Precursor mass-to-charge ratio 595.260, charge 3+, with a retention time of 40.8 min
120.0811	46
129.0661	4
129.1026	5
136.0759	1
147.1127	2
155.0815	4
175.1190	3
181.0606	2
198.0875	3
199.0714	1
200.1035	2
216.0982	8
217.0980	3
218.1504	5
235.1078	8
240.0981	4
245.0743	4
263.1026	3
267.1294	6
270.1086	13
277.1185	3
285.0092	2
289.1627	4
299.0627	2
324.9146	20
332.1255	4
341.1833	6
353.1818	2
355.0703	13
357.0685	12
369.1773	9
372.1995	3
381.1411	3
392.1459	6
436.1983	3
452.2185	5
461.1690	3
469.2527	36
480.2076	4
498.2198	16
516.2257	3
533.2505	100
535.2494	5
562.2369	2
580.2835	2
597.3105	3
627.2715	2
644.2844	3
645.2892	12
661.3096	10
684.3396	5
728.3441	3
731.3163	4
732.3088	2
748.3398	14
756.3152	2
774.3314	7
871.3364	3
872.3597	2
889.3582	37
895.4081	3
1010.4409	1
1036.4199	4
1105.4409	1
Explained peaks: 120.0811 (imm F); 155.0815 (b2); 175.1190 (y1); 198.0875 (int(SQ-H2O)); 216.0982 (int(SQ)); 217.0980 (int(FS-H2O)); 235.1078 (int(FS)); 263.1026 (int(DF)); 267.1294 (y4(2+)); 270.1086 (b3); 277.1185 (int(EF)); 289.1627 (y2); 341.1833 (a4); 369.1773 (b4); 372.1995 (y3-CH4SO); 392.1459 (int(FED)); 436.1983 (y3); 469.2527 (y4-CH4SO); 480.2076 (b5-H2O); 498.2198 (b5); 516.2257 (y4-NH3); 533.2505 (y4); 597.3105 (y5-CH4SO); 627.2715 (b6-H2O); 644.2844 (y5-NH3); 645.2892 (b6); 661.3096 (y5); 684.3396 (y6-CH4SO); 731.3163 (y6-NH3); 748.3398 (y6); 756.3152 (b7-H2O); 774.3314 (b7); 889.3582 (b8); 895.4081 (y7); 1010.4409 (y8); 1036.4199 (b9); 1105.4409 (b10-H2O)
Ranked matches:
  PGDVEFEDFSQPM[Oxidation]NR (99%)
Mods: oxidation on M13 | Calculated mass: 1782.7519 Da | Bonds covered: 13 of 14 | Protein match: Cdc42-interacting protein 4 (TRIP10, Q15642) | Residues: 279-293 | Organism: Homo sapiens | Observed mass: 1782.758 Da | Order taken from the database: P1-G2

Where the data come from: The material is from Homo sapiens. Cleavage enzyme: trypsin. The fragments were produced by HCD.